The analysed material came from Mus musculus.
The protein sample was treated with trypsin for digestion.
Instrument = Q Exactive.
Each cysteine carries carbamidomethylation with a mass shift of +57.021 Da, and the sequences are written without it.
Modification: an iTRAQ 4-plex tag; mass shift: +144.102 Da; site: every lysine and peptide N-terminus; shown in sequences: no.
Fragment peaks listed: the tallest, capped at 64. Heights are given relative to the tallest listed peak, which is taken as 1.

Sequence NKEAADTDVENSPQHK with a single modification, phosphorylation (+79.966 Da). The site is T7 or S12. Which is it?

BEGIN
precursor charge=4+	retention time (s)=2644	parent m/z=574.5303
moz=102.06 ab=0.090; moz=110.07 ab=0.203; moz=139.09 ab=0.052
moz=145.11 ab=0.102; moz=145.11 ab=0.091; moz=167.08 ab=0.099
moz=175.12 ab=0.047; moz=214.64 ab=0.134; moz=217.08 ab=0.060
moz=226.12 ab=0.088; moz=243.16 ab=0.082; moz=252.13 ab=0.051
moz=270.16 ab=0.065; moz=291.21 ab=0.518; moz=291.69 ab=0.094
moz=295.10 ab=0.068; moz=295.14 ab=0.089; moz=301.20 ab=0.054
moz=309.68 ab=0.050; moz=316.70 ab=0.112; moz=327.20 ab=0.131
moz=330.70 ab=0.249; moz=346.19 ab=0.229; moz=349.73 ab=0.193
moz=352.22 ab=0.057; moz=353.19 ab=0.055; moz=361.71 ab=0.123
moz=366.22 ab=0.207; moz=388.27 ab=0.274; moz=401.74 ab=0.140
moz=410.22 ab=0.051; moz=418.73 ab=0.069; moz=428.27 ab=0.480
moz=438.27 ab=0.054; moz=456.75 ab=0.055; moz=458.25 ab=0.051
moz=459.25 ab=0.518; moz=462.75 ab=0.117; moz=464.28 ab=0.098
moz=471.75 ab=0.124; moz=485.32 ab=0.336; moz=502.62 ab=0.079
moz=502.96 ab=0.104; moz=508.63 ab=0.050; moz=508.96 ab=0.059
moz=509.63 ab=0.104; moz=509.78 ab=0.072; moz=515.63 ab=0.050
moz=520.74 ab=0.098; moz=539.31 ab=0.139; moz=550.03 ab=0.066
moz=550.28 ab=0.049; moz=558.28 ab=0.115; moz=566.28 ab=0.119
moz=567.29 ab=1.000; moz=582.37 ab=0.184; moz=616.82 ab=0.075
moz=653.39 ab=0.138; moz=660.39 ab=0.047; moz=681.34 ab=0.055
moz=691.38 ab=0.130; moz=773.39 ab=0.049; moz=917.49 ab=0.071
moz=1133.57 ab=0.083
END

So it is S12: NKEAADTDVENS(ph)PQHK. What is seen for b8^2+ at 567.29, b9^2+ at 616.82 and b8 at 1133.57 fits S12 and does not fit T7.

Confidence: very high
Peaks accounted for: {"102.06": "immonium E", "110.07": "immonium H", "145.11": "whole tag", "214.64": "y2^2+", "217.08": "DT internal", "226.12": "PQ internal", "270.16": "y3-17^2+", "291.21": "y1", "327.20": "y4^2+", "330.70": "b3^2+", "361.71": "y5-98^2+", "366.22": "b4^2+", "401.74": "b5^2+", "418.73": "y6-98^2+", "428.27": "y2", "459.25": "b6^2+", "509.78": "b7^2+", "539.31": "y3-17", "558.28": "b8-18^2+", "567.29": "b8^2+", "616.82": "b9^2+", "653.39": "y4", "660.39": "b3", "917.49": "b6", "1133.57": "b8"}